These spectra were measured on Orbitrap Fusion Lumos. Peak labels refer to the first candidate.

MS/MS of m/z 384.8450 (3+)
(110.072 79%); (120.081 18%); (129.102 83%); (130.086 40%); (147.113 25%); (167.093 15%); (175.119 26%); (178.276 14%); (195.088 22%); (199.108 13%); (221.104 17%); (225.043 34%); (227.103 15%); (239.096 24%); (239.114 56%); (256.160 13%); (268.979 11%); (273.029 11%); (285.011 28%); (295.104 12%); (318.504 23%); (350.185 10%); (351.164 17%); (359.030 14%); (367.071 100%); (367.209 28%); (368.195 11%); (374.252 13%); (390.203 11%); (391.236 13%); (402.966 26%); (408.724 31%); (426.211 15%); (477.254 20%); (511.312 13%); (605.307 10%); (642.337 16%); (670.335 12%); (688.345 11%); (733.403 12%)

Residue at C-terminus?
Lysine (K)

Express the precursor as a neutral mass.
Result 1151.513 Da; calc: (m/z − 1.00728) × 3.

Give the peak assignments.
147.113 y1, 391.236 y3, 733.403 y6, 367.209 y6²⁺, 351.164 y8³⁺, 239.114 b2, 129.102 y1-H2O, 130.086 y1-NH3, 408.724 y7-H3PO4²⁺, 477.254 y8-H3PO4²⁺, 221.104 b2-H2O, 110.072 imm(H), 120.081 imm(F)

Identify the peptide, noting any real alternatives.
THT(+79.97)GERPFK
Confidence: 0.98